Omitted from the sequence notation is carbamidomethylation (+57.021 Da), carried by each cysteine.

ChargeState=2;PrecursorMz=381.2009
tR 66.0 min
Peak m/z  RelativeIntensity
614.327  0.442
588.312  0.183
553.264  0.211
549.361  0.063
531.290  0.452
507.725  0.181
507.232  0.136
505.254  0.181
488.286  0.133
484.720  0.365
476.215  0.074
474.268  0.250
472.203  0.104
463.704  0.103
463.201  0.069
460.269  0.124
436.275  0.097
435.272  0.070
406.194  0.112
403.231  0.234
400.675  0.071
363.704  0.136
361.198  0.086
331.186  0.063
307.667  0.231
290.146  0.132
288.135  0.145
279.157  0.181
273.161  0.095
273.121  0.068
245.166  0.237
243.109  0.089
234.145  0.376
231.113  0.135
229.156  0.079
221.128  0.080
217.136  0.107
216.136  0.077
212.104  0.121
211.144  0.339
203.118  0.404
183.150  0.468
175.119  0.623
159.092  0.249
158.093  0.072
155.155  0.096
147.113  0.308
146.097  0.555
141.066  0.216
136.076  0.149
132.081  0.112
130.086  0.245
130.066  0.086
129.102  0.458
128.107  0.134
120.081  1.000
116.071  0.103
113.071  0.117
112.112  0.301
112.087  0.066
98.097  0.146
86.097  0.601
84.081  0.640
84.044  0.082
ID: [Delta:H(2)C(2)]-FGGALDR, 75%
Observed mass: 760.387 Da
Annotated peaks: 86.097 imm L/I, 112.087 imm R-NH3, 120.081 imm F, 146.097 a1, 158.093 y1-NH3, 175.119 y1, 203.118 a2, 231.113 b2, 273.121 y2-NH3, 288.135 b3, 290.146 y2, 403.231 y3, 474.268 y4, 531.290 y5, 588.312 y6

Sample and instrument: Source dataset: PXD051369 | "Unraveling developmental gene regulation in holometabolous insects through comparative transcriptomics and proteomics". The biological source of the sample is Bombyx mori. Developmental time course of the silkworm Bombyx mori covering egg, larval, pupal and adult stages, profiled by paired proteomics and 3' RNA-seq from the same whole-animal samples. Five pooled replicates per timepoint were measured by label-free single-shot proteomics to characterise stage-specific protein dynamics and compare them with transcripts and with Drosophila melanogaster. Protease: trypsin. Mass spectrometer Orbitrap Exploris 480, fragmentation HCD.